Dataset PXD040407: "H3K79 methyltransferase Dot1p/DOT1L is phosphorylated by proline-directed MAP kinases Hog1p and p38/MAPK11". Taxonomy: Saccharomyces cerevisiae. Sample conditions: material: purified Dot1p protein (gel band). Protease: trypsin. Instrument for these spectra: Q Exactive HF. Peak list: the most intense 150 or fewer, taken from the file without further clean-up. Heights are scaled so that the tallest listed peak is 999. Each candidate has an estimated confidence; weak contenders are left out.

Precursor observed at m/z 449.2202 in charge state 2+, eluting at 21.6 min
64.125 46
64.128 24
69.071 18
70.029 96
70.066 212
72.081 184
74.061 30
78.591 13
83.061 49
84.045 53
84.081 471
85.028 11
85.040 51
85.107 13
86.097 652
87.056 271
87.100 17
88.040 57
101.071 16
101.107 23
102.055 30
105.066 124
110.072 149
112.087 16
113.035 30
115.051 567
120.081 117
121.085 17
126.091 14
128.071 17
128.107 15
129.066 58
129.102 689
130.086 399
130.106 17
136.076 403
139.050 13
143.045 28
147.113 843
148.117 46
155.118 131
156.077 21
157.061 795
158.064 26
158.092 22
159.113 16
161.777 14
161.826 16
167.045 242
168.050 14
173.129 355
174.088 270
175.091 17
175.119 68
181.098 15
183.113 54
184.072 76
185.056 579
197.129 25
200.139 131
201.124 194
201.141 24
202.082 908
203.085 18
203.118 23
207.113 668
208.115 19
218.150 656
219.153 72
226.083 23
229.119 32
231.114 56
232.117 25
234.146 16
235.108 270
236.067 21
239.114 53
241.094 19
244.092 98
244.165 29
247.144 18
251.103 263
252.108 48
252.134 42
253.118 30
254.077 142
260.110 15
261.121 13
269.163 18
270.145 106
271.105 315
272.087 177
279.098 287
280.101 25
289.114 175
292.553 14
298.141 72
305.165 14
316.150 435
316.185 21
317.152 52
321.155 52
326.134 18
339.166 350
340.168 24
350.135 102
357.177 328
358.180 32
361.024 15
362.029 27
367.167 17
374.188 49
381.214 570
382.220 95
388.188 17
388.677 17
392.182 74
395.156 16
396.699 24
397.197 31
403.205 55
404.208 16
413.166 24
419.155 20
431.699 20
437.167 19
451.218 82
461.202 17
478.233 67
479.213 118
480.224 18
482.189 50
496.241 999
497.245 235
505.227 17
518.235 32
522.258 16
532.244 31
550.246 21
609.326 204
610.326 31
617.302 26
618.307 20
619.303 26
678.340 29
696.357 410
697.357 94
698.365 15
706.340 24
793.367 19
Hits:
- SNSIDYAK, probability 99%
Mods: none; Molecular formula: C38H60N10O15; Theoretical neutral mass: 896.4240 Da; Backbone bonds with an ion: 6 of 7; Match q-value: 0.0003; From protein: ARS-binding factor 1 (ABF1, P14164); Taxon: Saccharomyces cerevisiae; Observed mass: 896.426 Da
Fragment annotation: K-NH3 immonium at 84.08 | L/I immonium at 86.10 | N immonium at 87.06 | L/I immonium isotope at 87.10 | D immonium at 88.04 | K immonium at 101.11 | y_1-H2O at 129.10 | y_1-NH3 at 130.09 | y_1-H2O isotope at 130.11 | Y immonium at 136.08 | y_1 at 147.11 | y_1 isotope at 148.12 | a_2 at 174.09 | a_2 isotope at 175.09 | b_2-H2O at 184.07 | b_2-NH3 at 185.06 | y_2-H2O at 200.14 | y_2-NH3 at 201.12 | y_2-H2O isotope at 201.14 | b_2 at 202.08 | b_2 isotope at 203.09 | YA-CO internal at 207.11 | YA-CO internal isotope at 208.12 | y_2 at 218.15 | y_2 isotope at 219.15 | ID internal at 229.12 | YA internal at 235.11 | DY-CO internal at 251.10 | DY-CO internal isotope at 252.11 | a_3 at 261.12 | b_3-H2O at 271.11 | b_3-NH3 at 272.09 | DY internal at 279.10 | DY internal isotope at 280.10 | b_3 at 289.11 | SID-H2O internal at 298.14 | y_5++ at 305.17 | SID internal at 316.15 | SID internal isotope at 317.15 | DYA internal at 350.14 | y_3 at 381.21 | y_3 isotope at 382.22 | IDY internal at 392.18 | y_7-H2O++ at 396.70 | y_4-H2O at 478.23 | y_4-NH3 at 479.21 | y_4 at 496.24 | y_4 isotope at 497.25 | y_5 at 609.33 | y_5 isotope at 610.33 | y_6-H2O at 678.34 | y_6 at 696.36 | y_6 isotope at 697.36 | y_6 2nd isotope at 698.37 | y_7-NH3 at 793.37